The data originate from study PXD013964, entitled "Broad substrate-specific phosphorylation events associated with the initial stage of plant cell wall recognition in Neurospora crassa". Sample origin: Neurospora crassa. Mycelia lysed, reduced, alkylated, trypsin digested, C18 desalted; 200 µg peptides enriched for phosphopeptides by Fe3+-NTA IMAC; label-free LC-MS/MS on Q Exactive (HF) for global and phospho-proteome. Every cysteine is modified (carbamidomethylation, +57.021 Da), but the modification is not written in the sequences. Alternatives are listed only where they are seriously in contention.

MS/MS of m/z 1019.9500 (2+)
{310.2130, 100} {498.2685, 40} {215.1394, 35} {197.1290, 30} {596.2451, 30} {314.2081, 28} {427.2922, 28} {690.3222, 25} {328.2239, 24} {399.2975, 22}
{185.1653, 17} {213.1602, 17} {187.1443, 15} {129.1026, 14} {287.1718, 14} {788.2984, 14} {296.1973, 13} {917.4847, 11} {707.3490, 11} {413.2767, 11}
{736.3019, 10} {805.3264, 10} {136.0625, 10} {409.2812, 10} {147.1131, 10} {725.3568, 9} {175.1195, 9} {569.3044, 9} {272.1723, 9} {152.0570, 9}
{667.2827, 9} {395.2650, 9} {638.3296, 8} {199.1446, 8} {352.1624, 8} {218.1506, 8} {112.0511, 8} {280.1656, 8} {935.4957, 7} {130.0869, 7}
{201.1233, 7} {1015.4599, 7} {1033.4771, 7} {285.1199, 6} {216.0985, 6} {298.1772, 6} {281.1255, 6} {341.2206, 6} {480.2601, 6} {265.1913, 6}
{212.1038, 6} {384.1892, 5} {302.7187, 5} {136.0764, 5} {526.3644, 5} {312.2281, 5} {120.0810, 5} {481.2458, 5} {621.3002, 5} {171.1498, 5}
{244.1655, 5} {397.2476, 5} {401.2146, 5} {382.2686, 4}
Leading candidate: LTLVVTNS(+79.97)PLSS(+79.97)APNS(+79.97)AK
Chance of being right: 65%
Other possibilities: LTLVVTNS(+79.97)PLS(+79.97)SAPNS(+79.97)AK - 20%; LTLVVT(+79.97)NSPLSS(+79.97)APNS(+79.97)AK - 5%
Same sequence; the site is what is uncertain.
Peak assignments under the best match: 310.2130 = b3-H2O | 498.2685 = y5-H3PO4 | 215.1394 = b2 | 197.1290 = b2-H2O | 596.2451 = y5 | 314.2081 = int(TLV) | 427.2922 = b4 | 328.2239 = b3 | 399.2975 = a4 | 185.1653 = int(LV-CO) | 213.1602 = int(LV) | 187.1443 = a2 | 129.1026 = y1-H2O | 287.1718 = y3-H3PO4 | 296.1973 = int(TLV-H2O) | 413.2767 = int(TLVV) | 736.3019 = y7-H3PO4 | 409.2812 = b4-H2O | 147.1131 = y1 | 569.3044 = y6-H3PO4 | 667.2827 = y6 | 199.1446 = int(VV) | 218.1506 = y2 | 280.1656 = int(PLS-H2O) | 130.0869 = y1-NH3 | 201.1233 = y2-NH3 | 1033.4771 = y10-H3PO4 | 216.0985 = int(TN) | 298.1772 = int(PLS) | 212.1038 = int(PN) | 526.3644 = b5 | 312.2281 = int(LVV) | 171.1498 = int(VV-CO) | 401.2146 = y4-H3PO4